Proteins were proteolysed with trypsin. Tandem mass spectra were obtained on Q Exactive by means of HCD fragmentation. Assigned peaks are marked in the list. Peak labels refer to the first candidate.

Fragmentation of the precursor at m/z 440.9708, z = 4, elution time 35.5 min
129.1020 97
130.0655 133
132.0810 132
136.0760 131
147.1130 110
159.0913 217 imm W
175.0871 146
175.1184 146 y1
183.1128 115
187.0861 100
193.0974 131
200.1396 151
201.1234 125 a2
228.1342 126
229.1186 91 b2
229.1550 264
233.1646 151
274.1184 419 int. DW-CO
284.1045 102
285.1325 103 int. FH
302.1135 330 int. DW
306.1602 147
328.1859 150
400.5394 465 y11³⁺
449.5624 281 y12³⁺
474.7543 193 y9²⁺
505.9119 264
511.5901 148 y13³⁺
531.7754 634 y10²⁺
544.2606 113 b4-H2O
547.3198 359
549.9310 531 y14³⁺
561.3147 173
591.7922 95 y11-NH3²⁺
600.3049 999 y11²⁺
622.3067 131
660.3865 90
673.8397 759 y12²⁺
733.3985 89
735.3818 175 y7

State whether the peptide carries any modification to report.
None to report.

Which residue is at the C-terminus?
R = arginine.

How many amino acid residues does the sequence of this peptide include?
15 residues.

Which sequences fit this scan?
IDWFHNGRPFATGSR (confidence 99%)

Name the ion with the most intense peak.
At m/z 600.3049 the ion is y11²⁺, which denotes the last 11 residues (HNGRPFATGSR), charge 2+.

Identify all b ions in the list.
b2.

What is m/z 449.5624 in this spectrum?
m/z 449.5624 corresponds to y12³⁺, i.e. the last 12 residues (FHNGRPFATGSR), charge 3+.

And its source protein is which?
Titin (PSYICH_LOCUS13344, A0A9P0D1M7), residues 3691 to 3705.